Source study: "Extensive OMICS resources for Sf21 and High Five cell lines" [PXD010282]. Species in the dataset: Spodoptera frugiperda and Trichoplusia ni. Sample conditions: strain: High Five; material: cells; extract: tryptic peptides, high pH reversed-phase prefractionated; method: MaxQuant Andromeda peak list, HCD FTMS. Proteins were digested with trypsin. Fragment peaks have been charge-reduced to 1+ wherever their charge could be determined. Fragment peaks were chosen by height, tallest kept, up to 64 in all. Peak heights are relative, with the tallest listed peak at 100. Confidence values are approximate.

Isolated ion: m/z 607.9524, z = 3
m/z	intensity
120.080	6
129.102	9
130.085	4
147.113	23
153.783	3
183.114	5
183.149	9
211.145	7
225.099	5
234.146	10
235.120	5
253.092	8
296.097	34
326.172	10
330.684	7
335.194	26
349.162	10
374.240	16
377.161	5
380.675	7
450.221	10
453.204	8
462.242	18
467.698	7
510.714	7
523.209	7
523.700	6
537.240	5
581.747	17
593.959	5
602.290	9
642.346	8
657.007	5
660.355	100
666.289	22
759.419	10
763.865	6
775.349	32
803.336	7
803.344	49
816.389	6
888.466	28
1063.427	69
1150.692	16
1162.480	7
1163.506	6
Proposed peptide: [Carbamyl]-DHIQEHMEVPIDTSK
Estimated confidence: 0.90
Chemical formula: C76H120N22O28S
Calculated monoisotopic mass: 1820.8363 Da
Precursor error: -0.5 ppm
Intensity explained: 77%
Bond coverage: 11 of 14
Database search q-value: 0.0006
Residues whose order the peaks leave open: D1-H2, I3-Q4, P10-I11
Fragment annotation: 129.102 [y1-H2O] | 130.085 [y1-NH3] | 147.113 [y1] | 183.149 [internal-PI-CO] | 211.145 [internal-PI] | 234.146 [y2] | 296.097 [b2] | 326.172 [internal-EVP] | 330.684 [y6++] | 335.194 [y3] | 450.221 [y4] | 467.698 [b7++] | 523.209 [b8-H2O++] | 523.700 [b8-NH3++] | 537.240 [b4] | 581.747 [b9++] | 642.346 [y6-H2O] | 660.355 [y6] | 666.289 [b5] | 759.419 [y7] | 763.865 [y13++] | 775.349 [a6] | 803.344 [b6] | 888.466 [y8] | 1063.427 [b8] | 1162.480 [b9]